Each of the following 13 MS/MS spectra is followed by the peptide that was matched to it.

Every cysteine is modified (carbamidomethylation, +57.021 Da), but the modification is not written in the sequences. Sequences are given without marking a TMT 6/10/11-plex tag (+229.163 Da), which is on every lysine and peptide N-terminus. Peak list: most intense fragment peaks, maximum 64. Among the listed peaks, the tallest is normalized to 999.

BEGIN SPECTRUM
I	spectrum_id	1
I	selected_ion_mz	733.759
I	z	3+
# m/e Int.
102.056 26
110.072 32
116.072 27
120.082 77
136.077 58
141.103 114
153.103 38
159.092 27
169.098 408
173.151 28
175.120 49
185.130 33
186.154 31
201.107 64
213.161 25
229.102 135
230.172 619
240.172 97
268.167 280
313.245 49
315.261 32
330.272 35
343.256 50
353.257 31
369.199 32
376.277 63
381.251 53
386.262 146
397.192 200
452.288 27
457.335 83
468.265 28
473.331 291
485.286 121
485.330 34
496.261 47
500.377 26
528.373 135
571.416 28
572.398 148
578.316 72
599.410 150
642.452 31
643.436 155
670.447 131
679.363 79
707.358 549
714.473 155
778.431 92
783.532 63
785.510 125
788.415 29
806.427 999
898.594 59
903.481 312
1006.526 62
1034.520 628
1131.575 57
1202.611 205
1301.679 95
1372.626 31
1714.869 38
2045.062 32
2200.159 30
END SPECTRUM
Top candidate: GSGFEVPMPAVLAAAVKP, secure
Formula: C96[13C]8H169N21[15N]2O26S; Cleavages seen: 14 of 17; From protein: Methyltransferase domain-containing protein (ubiE2, Q0K3Q3); Protein positions: 257-274; Measured neutral mass: 2198.255 Da
Matched peaks: b6 806.427, b8 1034.520, whole tag 230.172, b5 707.358, internal PA 169.098, b7 903.481, y2 473.331, internal PAV 268.167, b10 1202.611, internal PMPA 397.192, y5 714.473, y4 643.436, internal AAVK 599.410, y3 572.398, internal PM 229.102, internal AVK 528.373, y6 785.510, internal PA-CO 141.103, b11 1301.679, a6 778.431, internal VK 457.335, a5 679.363, imm F 120.082, b4 578.316, internal PM-CO 201.107, a8 1006.526, y7 898.594, b9 1131.575, internal PAVL 381.251, internal PMPAV 496.261, internal LA 185.130, b6-H2O 788.415, internal PAVLA 452.288, y1 116.072, imm E 102.056, internal VL 213.161

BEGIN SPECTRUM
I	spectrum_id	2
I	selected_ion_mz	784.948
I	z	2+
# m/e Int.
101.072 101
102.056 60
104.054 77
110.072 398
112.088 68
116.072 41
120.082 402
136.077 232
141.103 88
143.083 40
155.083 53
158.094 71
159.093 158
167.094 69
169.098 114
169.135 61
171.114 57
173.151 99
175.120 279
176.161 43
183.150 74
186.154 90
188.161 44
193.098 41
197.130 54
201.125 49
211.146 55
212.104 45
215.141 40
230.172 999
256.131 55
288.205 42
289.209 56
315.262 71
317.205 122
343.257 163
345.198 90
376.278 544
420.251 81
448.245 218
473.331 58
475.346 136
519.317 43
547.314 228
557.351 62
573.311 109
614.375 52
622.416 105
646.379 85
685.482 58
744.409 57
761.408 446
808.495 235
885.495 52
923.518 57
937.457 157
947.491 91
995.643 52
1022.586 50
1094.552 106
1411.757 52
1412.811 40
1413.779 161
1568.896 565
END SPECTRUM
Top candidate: SMVVDWFVK, secure
Formula: C69[13C]8H119N13[15N]2O17S; Cleavages seen: 8 of 8; From protein: Protein HflC (hflC1, Q0K970); Protein positions: 84-92; Measured neutral mass: 1567.881 Da
Matched peaks: whole tag 230.172, precursor 1568.896, y1 376.278, b5 761.408, imm F 120.082, y4 808.495, b3 547.314, b2 448.245, imm W 159.093, y2 475.346, b1 317.205, b7 1094.552, y3 622.416, b6 947.491, b4 646.379, a2 420.251, imm M 104.054, y5 923.518, a1 289.209, y6 1022.586, a3 519.317

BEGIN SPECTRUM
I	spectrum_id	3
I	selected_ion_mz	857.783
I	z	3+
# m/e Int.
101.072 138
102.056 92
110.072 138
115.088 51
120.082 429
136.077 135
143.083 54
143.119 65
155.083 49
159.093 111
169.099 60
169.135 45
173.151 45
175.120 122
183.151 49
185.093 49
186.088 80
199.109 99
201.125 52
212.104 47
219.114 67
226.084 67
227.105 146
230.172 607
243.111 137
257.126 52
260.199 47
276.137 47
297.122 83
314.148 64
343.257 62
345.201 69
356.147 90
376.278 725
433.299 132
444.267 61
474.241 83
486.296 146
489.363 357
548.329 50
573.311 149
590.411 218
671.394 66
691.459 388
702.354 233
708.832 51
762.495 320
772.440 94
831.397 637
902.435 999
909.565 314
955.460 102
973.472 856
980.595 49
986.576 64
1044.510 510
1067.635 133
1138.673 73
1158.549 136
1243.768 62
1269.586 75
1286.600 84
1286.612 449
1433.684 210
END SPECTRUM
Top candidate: DEVEEAAANQFASAFATTLK, secure
Formula: C108[13C]8H181N25[15N]2O38; Cleavages seen: 19 of 19; From protein: Class I SAM-dependent RNA methyltransferase (H16_A3133, Q0K713); Protein positions: 342-361; Measured neutral mass: 2570.327 Da
Matched peaks: b6 902.435, b7 973.472, y1 376.278, b5 831.397, whole tag 230.172, b8 1044.510, b10 1286.612, imm F 120.082, y4 691.459, y2 489.363, y5 762.495, y6 909.565, b4 702.354, y3 590.411, b11 1433.684, b3 573.311, imm Q 101.072, internal NQ 243.111, b9 1158.549, y8 1067.635, b7-H2O 955.460, imm E 102.056, b2 474.241, internal AN 186.088, b10-NH3 1269.586, y9 1138.673, b1 345.201, internal FA 219.114, internal ANQ 314.148, internal AA 143.083, internal AAN 257.126, internal AA-CO 115.088, y7 980.595, internal QF 276.137

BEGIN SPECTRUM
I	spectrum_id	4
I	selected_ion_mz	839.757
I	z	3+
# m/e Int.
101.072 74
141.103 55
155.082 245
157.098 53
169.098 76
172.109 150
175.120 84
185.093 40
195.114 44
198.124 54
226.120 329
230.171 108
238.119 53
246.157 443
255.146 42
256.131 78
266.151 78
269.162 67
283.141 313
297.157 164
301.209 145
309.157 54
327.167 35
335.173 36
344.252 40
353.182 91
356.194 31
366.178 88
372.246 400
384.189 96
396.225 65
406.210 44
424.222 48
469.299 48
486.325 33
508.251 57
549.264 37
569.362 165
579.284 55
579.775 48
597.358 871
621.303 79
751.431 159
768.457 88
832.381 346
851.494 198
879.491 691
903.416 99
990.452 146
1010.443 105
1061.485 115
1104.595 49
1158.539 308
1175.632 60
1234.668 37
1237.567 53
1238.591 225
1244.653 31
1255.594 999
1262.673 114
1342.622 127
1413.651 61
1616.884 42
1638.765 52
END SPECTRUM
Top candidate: AAPQPGQPGAASPPASAPDASTDAR, secure
Formula: C103[13C]4H170N31[15N]O38; Cleavages seen: 17 of 24; From protein: Protein HflK (hflC2, Q0K969); Protein positions: 416-440; Measured neutral mass: 2516.249 Da
Matched peaks: y13 1255.594, b4 597.358, b7 879.491, y2 246.157, b2 372.246, y8 832.381, internal PQ 226.120, internal QPG 283.141, y12 1158.539, internal PG 155.082, a7 851.494, a4 569.362, internal APQ 297.157, b6 751.431, y10 990.452, b1 301.209, y14 1342.622, y11 1061.485, b12 1262.673, whole tag 230.171, y9 903.416, internal PGAAS 384.189, internal ASPP 353.182, y1 175.120, internal ASP 256.131, internal PPA 266.151, internal AP 169.098, imm Q 101.072, y15 1413.651, b11 1175.632, internal PQPGQ 508.251, internal AP-CO 141.103, internal PQ-CO 198.124, internal SP-CO 157.098, y13-H2O 1237.567, internal ASP-H2O 238.119, y18 1638.765, b10 1104.595, y12++ 579.775, internal PPASA 424.222, b3 469.299, internal PP 195.114, internal SP 185.093, a2 344.252, y5 549.264, internal AASP 327.167, b12-H2O 1244.653

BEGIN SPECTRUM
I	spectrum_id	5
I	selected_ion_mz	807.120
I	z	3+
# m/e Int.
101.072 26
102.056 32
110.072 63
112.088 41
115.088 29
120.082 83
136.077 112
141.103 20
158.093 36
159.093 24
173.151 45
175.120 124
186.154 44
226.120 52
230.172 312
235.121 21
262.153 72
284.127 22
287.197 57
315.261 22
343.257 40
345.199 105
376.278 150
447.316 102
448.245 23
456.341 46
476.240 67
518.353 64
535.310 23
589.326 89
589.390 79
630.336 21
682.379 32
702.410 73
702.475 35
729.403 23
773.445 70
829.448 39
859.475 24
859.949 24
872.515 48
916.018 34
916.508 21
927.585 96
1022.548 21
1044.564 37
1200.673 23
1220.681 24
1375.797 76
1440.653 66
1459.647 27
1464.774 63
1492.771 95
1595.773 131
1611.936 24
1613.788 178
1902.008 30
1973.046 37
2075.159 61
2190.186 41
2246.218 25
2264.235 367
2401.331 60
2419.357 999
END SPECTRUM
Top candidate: DMLLAVGDRYEPQIAAAK, secure
Formula: C102[13C]8H181N25[15N]2O31S; Cleavages seen: 14 of 17; From protein: NADH-quinone oxidoreductase subunit I (nuoI, Q0KCS2); Protein positions: 139-156; Measured neutral mass: 2418.338 Da
Matched peaks: precursor 2419.357, whole tag 230.172, y1 376.278, imm Y 136.077, b1 345.199, y2 447.316, y7 927.585, b11 1492.771, b3 589.326, y4 589.390, y10 1375.797, b4 702.410, b5 773.445, b2 476.240, y3 518.353, a11 1464.774, y17 2075.159, b6 872.515, imm R-NH3 112.088, b16 1973.046, b8 1044.564, y5 702.475, y15++ 916.018, imm E 102.056, b15 1902.008, imm Q 101.072, y14++ 859.475, b9 1200.673, a2 448.245, b17++ 1022.548

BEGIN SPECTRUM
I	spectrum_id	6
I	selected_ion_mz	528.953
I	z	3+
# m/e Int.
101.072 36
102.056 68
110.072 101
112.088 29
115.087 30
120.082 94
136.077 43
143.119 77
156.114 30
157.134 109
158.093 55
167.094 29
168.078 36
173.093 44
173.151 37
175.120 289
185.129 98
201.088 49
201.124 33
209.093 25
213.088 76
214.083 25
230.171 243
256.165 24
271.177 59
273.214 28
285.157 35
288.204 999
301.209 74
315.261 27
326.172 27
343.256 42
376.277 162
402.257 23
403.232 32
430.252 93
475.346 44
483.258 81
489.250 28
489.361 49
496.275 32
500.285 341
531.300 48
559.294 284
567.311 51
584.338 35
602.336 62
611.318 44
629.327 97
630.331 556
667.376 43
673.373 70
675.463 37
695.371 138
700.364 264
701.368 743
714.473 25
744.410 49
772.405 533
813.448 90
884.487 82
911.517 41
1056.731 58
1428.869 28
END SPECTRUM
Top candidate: AEEAAALAEPDIR, secure
Formula: C65[13C]4H114N17[15N]O24; Cleavages seen: 12 of 12; From protein: GTPase Obg (obg, Q0K6P6); Protein positions: 338-350; Measured neutral mass: 1583.837 Da
Matched peaks: y2 288.204, b5 701.368, b4 630.331, b6 772.405, y4 500.285, y1 175.120, b3 559.294, y6 700.364, whole tag 230.171, internal AL-CO 157.134, internal AL 185.129, y5 629.327, b2 430.252, y7 813.448, y8 884.487, y4-NH3 483.258, internal PD 213.088, b1 301.209, a5 673.373, imm E 102.056, a4 602.336, y2-NH3 271.177, y1-NH3 158.093, internal EA 201.088, a6 744.410, a3 531.300, y5-H2O 611.318, internal EA-CO 173.093, y3 403.232, imm R-NH3 112.088, a1 273.214, internal PDI 326.172, internal AAL 256.165, a2 402.257

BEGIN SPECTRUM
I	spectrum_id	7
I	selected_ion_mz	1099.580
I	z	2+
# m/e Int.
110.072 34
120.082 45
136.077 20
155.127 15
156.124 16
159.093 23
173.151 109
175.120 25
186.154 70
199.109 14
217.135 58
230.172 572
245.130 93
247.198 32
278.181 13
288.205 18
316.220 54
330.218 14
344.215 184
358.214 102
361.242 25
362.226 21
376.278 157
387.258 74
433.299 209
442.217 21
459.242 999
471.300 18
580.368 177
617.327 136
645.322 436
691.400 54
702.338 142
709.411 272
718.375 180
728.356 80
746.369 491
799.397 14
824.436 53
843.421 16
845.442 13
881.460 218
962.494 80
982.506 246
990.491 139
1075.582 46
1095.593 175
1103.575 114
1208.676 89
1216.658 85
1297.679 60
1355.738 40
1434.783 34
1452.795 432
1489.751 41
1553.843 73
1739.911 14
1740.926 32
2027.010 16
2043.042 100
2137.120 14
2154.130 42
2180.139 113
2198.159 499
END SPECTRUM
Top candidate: NDWTPFLLTGDEFGK, secure
Formula: C97[13C]8H154N20[15N]2O29; Cleavages seen: 14 of 14; From protein: Probable extra-cytoplasmic solute receptor,putative component of transport system, tripartite tricarboxylate transport (TTT) family (H16_A3718, Q0K5E7); Protein positions: 288-302; Measured neutral mass: 2197.145 Da
Matched peaks: b2 459.242, whole tag 230.172, precursor 2198.159, b4 746.369, b3 645.322, y11 1452.795, y4 709.411, y7 982.506, y6 881.460, y2 433.299, b1 344.215, a4 718.375, y3 580.368, y8 1095.593, y1 376.278, b6 990.491, a3 617.327, b7 1103.575, internal PFL 358.214, internal PF 245.130, y9 1208.676, b8 1216.658, a6 962.494, b4-H2O 728.356, y12 1553.843, internal PF-CO 217.135, a1 316.220, y4-H2O 691.400, y5 824.436, a7 1075.582, imm F 120.082, b11 1489.751, y10 1355.738, y11-H2O 1434.783, imm W 159.093, b2-NH3 442.217, internal PFLL 471.300, b5 843.421, y13 1739.911, internal TP 199.109

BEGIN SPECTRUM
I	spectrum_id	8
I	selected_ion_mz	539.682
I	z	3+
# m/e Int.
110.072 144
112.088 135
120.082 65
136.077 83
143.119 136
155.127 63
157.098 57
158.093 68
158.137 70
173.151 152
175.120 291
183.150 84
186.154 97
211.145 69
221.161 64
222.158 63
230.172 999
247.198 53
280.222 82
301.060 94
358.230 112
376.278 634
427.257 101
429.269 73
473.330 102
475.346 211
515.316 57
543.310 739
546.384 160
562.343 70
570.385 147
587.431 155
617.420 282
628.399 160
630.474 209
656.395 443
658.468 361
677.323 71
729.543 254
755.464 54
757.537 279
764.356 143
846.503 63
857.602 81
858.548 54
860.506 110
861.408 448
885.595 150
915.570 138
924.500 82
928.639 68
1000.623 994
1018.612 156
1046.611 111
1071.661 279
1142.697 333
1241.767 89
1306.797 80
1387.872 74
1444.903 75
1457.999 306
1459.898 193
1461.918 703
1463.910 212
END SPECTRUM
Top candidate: KAVQDAAVK, secure
Formula: C64[13C]12H132N15[15N]3O19; Cleavages seen: 8 of 8; From protein: Protein translocase subunit SecD (secD, Q0K731); Protein positions: 227-235; Measured neutral mass: 1616.024 Da
Matched peaks: whole tag 230.172, b5 1000.623, y1 376.278, b2 658.468, b7 1142.697, y4 617.420, b3 757.537, b6 1071.661, a3 729.543, y2 475.346, a2 630.474, y3 546.384, b1 587.431, b4 885.595, y6 860.506, b8 1241.767, a4 857.602

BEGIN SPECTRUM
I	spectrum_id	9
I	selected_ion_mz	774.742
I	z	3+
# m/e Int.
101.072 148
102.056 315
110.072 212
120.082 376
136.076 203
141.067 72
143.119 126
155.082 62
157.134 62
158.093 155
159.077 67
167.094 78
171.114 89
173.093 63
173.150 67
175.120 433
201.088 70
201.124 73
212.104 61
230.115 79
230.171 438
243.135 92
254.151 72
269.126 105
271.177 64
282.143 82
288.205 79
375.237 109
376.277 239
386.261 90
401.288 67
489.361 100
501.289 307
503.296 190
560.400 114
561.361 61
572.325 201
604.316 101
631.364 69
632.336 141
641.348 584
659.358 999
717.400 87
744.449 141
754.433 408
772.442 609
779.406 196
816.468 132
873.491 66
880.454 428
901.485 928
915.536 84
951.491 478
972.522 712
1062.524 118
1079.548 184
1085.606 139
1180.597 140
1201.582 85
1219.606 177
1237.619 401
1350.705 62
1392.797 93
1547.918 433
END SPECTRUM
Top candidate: GVDASIEALGTQATFEQSLR, secure
Formula: C97[13C]4H165N26[15N]O35; Cleavages seen: 18 of 19; From protein: Alcohol dehydrogenase (adh, Q0KDL6); Protein positions: 252-271; Measured neutral mass: 2321.204 Da
Matched peaks: b5 659.358, b7 901.485, b8 972.522, b6 772.442, b5-H2O 641.348, y8 951.491, whole tag 230.171, y1 175.120, y7 880.454, b6-H2O 754.433, y11 1237.619, imm F 120.082, imm E 102.056, b3 501.289, b4 572.325, y6 779.406, y4 503.296, y9 1079.548, y11-H2O 1219.606, y1-NH3 158.093, imm Q 101.072, y5 632.336, a6 744.449, y10 1180.597, b9 1085.606, internal LG-CO 143.119, y9-NH3 1062.524, y3 375.237, internal IE 243.135, b2 386.261, internal LG 171.114, y2 288.205, internal TQ 230.115, internal SI 201.124, internal AS-H2O 141.067, internal EA 201.088, a5 631.364, internal AS 159.077, a7 873.491, y2-NH3 271.177, internal AT 173.093, internal AT-H2O 155.082, y12 1350.705, internal TQ-H2O 212.104

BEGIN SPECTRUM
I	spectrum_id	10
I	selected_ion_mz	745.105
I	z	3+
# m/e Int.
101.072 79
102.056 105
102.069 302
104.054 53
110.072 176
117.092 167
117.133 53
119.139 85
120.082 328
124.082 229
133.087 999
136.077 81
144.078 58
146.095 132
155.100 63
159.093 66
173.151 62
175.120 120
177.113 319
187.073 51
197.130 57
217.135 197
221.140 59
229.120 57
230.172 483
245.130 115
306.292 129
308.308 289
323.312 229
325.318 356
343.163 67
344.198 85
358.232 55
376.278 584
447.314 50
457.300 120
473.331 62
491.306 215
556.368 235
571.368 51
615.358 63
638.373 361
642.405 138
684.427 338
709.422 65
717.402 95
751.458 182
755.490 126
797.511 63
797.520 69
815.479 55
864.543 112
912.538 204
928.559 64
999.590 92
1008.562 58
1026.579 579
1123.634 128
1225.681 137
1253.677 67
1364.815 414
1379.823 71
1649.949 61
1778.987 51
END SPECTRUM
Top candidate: QVVQLDNPFVLLFDK, secure
Formula: C100[13C]8H171N21[15N]2O27; Cleavages seen: 13 of 14; From protein: Chaperonin GroEL (groEL, Q0KDR7); Protein positions: 211-225; Measured neutral mass: 2232.293 Da
Matched peaks: y1 376.278, b7 1026.579, whole tag 230.172, y3 638.373, b4 684.427, imm F 120.082, b3 556.368, y2 491.306, b6 912.538, y4 751.458, b8 1123.634, b2 457.300, y5 864.543, internal PFV 344.198, imm Q 101.072, b9-NH3 1253.677, internal LDN 343.163, b5 797.511, b7-H2O 1008.562, b1 358.232

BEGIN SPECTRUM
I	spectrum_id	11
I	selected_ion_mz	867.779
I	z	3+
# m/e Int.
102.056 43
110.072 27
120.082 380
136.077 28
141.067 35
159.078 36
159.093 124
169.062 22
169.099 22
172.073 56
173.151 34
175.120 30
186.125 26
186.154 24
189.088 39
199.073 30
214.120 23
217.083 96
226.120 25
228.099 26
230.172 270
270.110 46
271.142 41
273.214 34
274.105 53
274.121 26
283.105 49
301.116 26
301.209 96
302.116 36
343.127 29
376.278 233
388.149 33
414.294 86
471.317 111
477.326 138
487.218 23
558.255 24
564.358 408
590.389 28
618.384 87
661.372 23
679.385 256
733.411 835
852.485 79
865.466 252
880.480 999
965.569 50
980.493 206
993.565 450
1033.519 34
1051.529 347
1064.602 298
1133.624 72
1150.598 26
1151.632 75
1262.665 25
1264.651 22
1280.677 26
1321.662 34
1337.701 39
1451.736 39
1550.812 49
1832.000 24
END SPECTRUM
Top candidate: ALGFDFIASEGNVADWDSTK, secure
Formula: C112[13C]8H179N25[15N]2O37; Cleavages seen: 19 of 19; From protein: Acetoacetyl-CoA reductase (phaB, P14697); Protein positions: 50-69; Measured neutral mass: 2600.315 Da
Matched peaks: b6 880.480, b5 733.411, b7 993.565, y3 564.358, imm F 120.082, y7 1051.529, b8 1064.602, whole tag 230.172, y4 679.385, y5 865.466, y1 376.278, y6 980.493, y2 477.326, imm W 159.093, b3 471.317, internal SE 217.083, b1 301.209, b4 618.384, b2 414.294, a6 852.485, b9 1151.632, b9-H2O 1133.624, internal GN 172.073, internal SEG 274.105, a7 965.569, internal EGN-H2O 283.105, b13 1550.812, imm E 102.056, internal GNV 271.142, b11 1337.701, b12 1451.736, internal ST 189.088, internal DW 302.116, internal AS 159.078, internal AS-H2O 141.067, y10 1321.662, y7-H2O 1033.519, a1 273.214, internal SEGN 388.149, internal SE-H2O 199.073, a4 590.389, internal DW-CO 274.121, internal NV-CO 186.125, y8 1150.598, internal EGN 301.116, b10 1280.677, b10-H2O 1262.665, internal NV 214.120, y4-H2O 661.372, y9 1264.651

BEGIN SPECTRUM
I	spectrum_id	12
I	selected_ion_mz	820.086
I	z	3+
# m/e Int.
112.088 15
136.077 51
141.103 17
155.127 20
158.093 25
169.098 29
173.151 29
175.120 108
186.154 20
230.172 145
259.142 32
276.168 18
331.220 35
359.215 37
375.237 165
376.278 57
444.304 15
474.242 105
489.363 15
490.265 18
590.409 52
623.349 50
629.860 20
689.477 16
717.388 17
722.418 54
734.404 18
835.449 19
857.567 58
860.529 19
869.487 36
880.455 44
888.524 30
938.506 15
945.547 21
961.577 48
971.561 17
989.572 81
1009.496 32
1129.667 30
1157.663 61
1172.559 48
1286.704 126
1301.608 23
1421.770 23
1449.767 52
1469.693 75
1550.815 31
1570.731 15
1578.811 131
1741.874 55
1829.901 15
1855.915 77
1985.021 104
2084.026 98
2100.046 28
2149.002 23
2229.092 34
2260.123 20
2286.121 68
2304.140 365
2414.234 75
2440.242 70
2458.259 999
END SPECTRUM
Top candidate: EDGKTPAEYEYNIDVTR, secure
Formula: C102[13C]8H170N24[15N]2O37; Cleavages seen: 14 of 16; From protein: Fructose-1,6-bisphosphate aldolase (fba, Q0KE54); Protein positions: 110-126; Measured neutral mass: 2457.236 Da
Matched peaks: precursor 2458.259, y3 375.237, whole tag 230.172, b10 1578.811, b8 1286.704, y1 175.120, b2 474.242, y15 1985.021, b14 2084.026, b5 989.572, b12 1855.915, y12 1469.693, b7 1157.663, b11 1741.874, b9 1449.767, imm Y 136.077, a5 961.577, y9 1172.559, y7 880.455, b1 359.215, a1 331.220, y8 1009.496, y2-NH3 259.142, a10 1550.815, b4 888.524, a7 1129.667, internal PA 169.098, y16 2100.046, y1-NH3 158.093, y10 1301.608, a9 1421.770, a4 860.529, y2 276.168, y4 490.265, internal PA-CO 141.103, y6 717.388, b5-H2O 971.561, y13 1570.731, imm R-NH3 112.088

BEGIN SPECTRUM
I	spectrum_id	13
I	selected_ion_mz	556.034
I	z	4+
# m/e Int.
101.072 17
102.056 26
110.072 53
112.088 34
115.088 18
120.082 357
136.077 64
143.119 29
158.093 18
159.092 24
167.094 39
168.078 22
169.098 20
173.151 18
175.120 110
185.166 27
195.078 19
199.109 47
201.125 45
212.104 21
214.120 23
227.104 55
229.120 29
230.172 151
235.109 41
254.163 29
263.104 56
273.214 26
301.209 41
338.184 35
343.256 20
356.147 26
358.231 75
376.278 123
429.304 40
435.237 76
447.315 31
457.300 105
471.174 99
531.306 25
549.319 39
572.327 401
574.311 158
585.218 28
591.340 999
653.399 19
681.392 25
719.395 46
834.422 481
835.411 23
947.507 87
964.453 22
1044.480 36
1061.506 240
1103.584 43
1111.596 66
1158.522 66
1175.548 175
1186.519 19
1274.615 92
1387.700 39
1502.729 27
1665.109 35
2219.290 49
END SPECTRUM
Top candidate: AGVDFDLVNPEEDPRYR, secure
Formula: C95[13C]4H150N25[15N]O32; Cleavages seen: 14 of 16; From protein: Malic enzyme (NADP) (maeB, Q0KCX7); Protein positions: 507-523; Measured neutral mass: 2220.107 Da
Matched peaks: y4 591.340, b6 834.422, b4 572.327, imm F 120.082, y8 1061.506, y9 1175.548, y4-NH3 574.311, whole tag 230.172, y1 175.120, b3 457.300, internal PEED 471.174, y10 1274.615, b7 947.507, b2 358.231, y9-NH3 1158.522, imm Y 136.077, internal DF 263.104, internal PE 227.104, internal PE-CO 199.109, b5 719.395, internal DL-CO 201.125, b1 301.209, internal DF-CO 235.109, a3 429.304, y11 1387.700, y8-NH3 1044.480, y2 338.184, imm R-NH3 112.088, internal PR 254.163, internal DL 229.120, y12 1502.729, internal PEE 356.147, imm E 102.056, a1 273.214, y6 835.411, internal VN 214.120, y7 964.453, internal NP 212.104, y1-NH3 158.093

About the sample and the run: The sample was taken from Cupriavidus necator H16. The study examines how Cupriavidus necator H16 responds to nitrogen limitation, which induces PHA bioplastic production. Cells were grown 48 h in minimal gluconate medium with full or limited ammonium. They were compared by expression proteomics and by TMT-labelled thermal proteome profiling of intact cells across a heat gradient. The proteins had been digested by trypsin. MS/MS acquired on Q Exactive. Note that fragments of known charge are reported as if singly charged.